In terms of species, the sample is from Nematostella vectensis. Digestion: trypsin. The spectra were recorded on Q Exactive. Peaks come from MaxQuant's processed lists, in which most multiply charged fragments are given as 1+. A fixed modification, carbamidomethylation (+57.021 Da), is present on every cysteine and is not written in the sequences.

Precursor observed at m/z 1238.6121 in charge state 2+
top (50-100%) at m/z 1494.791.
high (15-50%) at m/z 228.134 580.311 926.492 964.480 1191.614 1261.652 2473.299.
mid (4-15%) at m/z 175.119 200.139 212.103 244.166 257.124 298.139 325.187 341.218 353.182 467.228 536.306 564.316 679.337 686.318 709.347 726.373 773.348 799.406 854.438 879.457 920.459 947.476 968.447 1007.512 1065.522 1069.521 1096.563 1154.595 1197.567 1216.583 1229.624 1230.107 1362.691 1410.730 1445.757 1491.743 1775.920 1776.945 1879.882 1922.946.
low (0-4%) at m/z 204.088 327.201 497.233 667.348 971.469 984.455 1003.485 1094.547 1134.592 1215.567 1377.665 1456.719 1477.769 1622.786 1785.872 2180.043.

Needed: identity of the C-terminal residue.
F (phenylalanine).

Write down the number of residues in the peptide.
22 residues.

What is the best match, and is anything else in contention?
QGALNLEQMETPVTPEAMKELF 0.99

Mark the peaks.
y4: 536.306
y5: 667.348
y8: 964.480
y9: 1065.522
y11: 1261.652
y12: 1362.691
y13: 1491.743
y14: 1622.786
y16: 1879.882
b3: 257.124
b7: 726.373
b8: 854.438
b11: 1215.567
b4-NH3: 353.182
b5-NH3: 467.228
b6-NH3: 580.311
b7-NH3: 709.347
b9-NH3: 968.447
b11-H2O: 1197.567
b20-H2O: 2180.043
prec-NH3++: 1230.107
internal PEA: 298.139
internal LNL: 341.218
internal PEAMKE: 686.318

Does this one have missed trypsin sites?
1: after K19.

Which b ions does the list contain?
b3, b7, b8 and b11.

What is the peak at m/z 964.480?
At m/z 964.480: y8, corresponding to the last 8 residues (PEAMKELF), charge 1+.

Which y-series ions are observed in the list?
y4, y5, y8, y9, y11, y12, y13, y14 and y16.